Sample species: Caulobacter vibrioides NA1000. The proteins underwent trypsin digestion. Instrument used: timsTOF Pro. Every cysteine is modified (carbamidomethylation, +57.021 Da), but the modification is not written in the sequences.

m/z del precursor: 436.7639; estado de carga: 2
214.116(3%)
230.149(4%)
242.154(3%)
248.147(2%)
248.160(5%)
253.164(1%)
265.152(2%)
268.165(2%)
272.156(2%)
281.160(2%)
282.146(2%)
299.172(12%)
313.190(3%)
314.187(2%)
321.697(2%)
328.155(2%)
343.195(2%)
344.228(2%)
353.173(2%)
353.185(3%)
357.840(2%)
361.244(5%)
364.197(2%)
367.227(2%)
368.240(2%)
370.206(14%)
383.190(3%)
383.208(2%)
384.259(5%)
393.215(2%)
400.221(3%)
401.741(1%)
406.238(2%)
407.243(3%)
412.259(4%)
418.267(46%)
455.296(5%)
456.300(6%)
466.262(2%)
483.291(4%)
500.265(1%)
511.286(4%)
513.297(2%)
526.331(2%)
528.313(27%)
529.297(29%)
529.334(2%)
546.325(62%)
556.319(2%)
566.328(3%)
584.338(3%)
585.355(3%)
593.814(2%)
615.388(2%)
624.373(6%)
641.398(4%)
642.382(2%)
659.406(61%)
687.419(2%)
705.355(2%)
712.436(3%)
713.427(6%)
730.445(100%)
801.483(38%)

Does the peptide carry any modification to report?
No reportable modification.

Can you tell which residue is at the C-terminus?
K = lysine.

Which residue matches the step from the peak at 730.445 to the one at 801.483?
The distance between the peaks is 71.038, which fits the residue mass of alanine (A), 71.037.

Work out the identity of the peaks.
730.445 = y7, 546.325 = y5, 659.406 = y6, 418.267 = y4, 801.483 = y8, 529.297 = y5-NH3, 528.313 = y5-H2O, 370.206 = internal ALQG, 299.172 = internal LQG, 248.160 = y2, 361.244 = y3, 641.398 = y6-H2O, 230.149 = y2-H2O, 400.221 = internal QGLT, 712.436 = y7-H2O, 214.116 = b3, 321.697 = y6-NH3^2, 265.152 = y5-NH3^2, 642.382 = y6-NH3

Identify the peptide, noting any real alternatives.
  AAALQGLTK, probability 0.99

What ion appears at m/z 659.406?
Assignment for m/z 659.406: y6, i.e. the last 6 residues (LQGLTK), charge 1+.

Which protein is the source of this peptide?
N-succinylarginine dihydrolase 1 (astB1, Q9AAL4), residues 39 to 47.